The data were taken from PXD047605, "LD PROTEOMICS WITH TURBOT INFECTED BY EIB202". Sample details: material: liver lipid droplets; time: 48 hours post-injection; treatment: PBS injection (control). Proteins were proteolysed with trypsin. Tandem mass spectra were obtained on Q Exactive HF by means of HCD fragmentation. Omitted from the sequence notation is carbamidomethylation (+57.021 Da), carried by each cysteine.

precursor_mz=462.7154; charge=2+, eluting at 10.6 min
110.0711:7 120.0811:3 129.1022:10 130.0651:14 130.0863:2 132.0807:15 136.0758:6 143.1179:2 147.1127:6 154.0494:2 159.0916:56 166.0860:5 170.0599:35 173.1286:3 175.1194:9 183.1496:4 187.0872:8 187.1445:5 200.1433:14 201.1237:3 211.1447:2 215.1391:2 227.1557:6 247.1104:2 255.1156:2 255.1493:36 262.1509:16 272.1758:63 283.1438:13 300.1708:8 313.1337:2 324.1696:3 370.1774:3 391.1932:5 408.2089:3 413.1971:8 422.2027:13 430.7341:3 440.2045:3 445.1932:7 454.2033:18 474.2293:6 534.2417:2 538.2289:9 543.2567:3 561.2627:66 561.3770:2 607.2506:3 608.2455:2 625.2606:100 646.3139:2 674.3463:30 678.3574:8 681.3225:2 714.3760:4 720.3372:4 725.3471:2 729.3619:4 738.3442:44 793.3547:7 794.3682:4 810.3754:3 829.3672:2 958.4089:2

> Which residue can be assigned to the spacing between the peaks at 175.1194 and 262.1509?
Spacing 87.0315 -> serine (S), residue mass 87.0320.

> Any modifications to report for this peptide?
Reportable modification: yes; oxidation on M4.

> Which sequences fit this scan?
WLSM(+15.99)ESR - 99%

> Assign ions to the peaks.
159.0916 immonium W
173.1286 int LS-CO
175.1194 y1
201.1237 int LS
262.1509 y2
272.1758 a2
300.1708 b2
313.1337 y5^2
391.1932 y3
454.2033 precursor-NH3^2
474.2293 y4-CH4SO
534.2417 b4
538.2289 y4
561.2627 y5-CH4SO
607.2506 y5-H2O
625.2606 y5
674.3463 y6-CH4SO
720.3372 y6-H2O
738.3442 y6